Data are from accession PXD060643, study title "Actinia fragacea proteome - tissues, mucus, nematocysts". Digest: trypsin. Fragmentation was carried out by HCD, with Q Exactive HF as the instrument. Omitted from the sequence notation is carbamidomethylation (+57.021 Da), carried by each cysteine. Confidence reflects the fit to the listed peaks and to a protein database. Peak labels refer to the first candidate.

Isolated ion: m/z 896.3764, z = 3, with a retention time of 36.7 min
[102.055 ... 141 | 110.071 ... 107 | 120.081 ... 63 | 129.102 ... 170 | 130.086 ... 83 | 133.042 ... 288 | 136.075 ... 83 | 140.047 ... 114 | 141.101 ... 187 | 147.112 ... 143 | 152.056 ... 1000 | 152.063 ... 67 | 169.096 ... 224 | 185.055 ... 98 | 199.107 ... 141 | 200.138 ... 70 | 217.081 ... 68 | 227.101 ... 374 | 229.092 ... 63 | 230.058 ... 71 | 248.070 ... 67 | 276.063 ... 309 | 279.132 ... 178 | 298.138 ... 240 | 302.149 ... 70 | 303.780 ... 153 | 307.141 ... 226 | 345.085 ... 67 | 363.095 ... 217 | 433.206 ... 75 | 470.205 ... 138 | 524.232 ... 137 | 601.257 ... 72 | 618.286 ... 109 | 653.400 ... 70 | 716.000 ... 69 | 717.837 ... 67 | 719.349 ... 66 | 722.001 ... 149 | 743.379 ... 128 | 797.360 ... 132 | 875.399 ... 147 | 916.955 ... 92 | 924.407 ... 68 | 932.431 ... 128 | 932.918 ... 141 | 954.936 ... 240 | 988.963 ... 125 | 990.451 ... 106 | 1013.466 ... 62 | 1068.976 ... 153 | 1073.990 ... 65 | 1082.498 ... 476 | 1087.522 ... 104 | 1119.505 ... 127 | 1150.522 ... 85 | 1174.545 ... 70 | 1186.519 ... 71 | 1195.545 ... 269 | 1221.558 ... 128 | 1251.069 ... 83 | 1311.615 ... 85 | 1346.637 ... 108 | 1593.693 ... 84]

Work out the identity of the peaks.
147.112 y1 +K | 307.141 y2 +C | 470.205 y3 +Y | 1013.466 y8 | 1150.522 y9 +H | 1346.637 y11 +PV | 1593.693 y13 +CS | 797.360 y13++ | 875.399 y15++ +GV | 932.431 y16++ +N | 988.963 y17++ +I | 1068.976 y18++ +C | 1119.505 y19++ +T | 276.063 b2 +CD | 363.095 b3 +S | 129.102 y1-H2O | 130.086 y1-NH3 | 345.085 b3-H2O | 133.042 a1 | 248.070 a2 | 110.071 H immonium | 136.075 Y immonium

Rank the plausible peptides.
  CDSSTCINGVCSPVHNTNTLYCK [99%]

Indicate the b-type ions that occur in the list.
b2 and b3.